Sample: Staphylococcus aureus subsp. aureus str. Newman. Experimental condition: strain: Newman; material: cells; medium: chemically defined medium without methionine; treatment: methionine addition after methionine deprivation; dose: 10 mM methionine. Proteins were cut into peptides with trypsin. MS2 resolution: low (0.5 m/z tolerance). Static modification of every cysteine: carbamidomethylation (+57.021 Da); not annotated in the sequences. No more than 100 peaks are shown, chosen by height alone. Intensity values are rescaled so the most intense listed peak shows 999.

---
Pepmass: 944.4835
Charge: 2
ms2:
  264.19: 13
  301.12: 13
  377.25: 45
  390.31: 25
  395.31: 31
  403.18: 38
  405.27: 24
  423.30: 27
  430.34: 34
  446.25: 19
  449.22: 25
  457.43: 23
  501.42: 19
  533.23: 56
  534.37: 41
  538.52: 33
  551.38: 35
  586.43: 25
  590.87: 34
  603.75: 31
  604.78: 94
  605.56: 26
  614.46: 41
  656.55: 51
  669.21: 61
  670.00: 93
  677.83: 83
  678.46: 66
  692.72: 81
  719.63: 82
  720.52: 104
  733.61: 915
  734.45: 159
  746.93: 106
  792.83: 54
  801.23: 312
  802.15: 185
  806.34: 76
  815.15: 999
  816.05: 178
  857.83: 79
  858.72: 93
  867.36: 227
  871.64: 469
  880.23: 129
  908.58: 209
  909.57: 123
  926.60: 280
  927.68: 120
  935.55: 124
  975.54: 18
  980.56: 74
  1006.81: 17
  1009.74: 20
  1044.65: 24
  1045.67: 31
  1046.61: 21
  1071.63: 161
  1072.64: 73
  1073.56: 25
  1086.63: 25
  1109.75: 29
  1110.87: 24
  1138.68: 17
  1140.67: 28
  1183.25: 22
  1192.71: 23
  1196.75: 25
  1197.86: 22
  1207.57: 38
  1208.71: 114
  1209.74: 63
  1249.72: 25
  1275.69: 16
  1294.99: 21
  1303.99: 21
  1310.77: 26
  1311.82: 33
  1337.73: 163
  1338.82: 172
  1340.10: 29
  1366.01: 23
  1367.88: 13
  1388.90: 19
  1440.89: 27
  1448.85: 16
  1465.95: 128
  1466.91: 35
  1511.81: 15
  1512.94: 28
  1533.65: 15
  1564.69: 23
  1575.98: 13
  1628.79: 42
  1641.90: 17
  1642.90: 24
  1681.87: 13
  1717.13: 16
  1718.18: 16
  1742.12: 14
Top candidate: [Delta:H(2)C(2)]-EGLPLRSEYHEQYLK
Certainty: 0.75
Alternative assignments: something unlisted 0.25
Labelled peaks:
| m/z | ion |
|---|---|
| 395.31 | a4 |
| 551.38 | y4 |
| 733.61 | y11++ or b12++ |
| 815.15 | b13++ |
| 867.36 | y14++ |
| 871.64 | b14++ |
| 908.58 | b8 |
| 909.57 | b8 iso1 |
| 935.55 | prec-H2O++ |
| 980.56 | y7 |
| 1071.63 | b9 |
| 1072.64 | b9 iso1 |
| 1109.75 | y8 |
| 1110.87 | y8 iso1 |
| 1196.75 | y9 |
| 1197.86 | y9 iso1 |
| 1208.71 | b10 |
| 1209.74 | b10 iso1 |
| 1337.73 | b11 |
| 1465.95 | y11 |
| 1466.91 | y11 iso1 |
| 1628.79 | b13 |